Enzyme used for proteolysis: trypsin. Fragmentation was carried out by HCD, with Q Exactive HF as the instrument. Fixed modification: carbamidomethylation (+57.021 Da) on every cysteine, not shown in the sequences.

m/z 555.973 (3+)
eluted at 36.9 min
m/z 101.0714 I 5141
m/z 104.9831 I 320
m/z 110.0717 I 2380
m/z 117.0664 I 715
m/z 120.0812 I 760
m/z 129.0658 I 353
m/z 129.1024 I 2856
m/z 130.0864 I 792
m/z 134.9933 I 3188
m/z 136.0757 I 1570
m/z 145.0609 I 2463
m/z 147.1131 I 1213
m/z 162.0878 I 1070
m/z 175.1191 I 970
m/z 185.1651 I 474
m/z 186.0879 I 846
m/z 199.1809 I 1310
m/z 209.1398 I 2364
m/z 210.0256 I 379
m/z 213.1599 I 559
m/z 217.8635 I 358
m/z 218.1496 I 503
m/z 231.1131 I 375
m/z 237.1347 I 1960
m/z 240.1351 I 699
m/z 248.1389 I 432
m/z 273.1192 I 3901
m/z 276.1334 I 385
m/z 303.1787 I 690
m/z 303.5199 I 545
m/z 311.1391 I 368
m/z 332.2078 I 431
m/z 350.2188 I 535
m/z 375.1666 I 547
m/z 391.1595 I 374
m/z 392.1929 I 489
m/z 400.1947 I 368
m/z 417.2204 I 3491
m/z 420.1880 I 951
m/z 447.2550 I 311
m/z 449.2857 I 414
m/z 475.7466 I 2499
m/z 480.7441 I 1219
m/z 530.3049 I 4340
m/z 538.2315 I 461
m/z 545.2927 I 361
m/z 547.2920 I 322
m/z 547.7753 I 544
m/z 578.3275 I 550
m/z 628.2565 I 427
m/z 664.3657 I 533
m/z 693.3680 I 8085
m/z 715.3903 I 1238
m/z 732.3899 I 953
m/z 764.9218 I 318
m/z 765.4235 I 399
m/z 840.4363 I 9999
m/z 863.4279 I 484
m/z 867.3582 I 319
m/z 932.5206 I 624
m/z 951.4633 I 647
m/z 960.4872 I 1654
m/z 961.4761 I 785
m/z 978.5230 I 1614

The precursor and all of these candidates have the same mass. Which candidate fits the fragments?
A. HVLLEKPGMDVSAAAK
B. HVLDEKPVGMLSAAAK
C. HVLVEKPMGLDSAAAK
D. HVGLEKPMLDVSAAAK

C, namely HVLVEKPMGLDSAAAK.

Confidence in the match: firm
Marked peaks: H immonium 110.07; y1-H2O 129.10; y1-NH3 130.09; y1 147.11; a2 209.14; y2 218.15; b2 237.13; b3-H2O 332.21; b3 350.22; y5 447.26; b4 449.29; y10(2+) 480.74; b5 578.33; y14(2+) 715.39; y8 732.39; y15(2+) 764.92; y15(2+)+i 765.42; y9 863.43; y10 960.49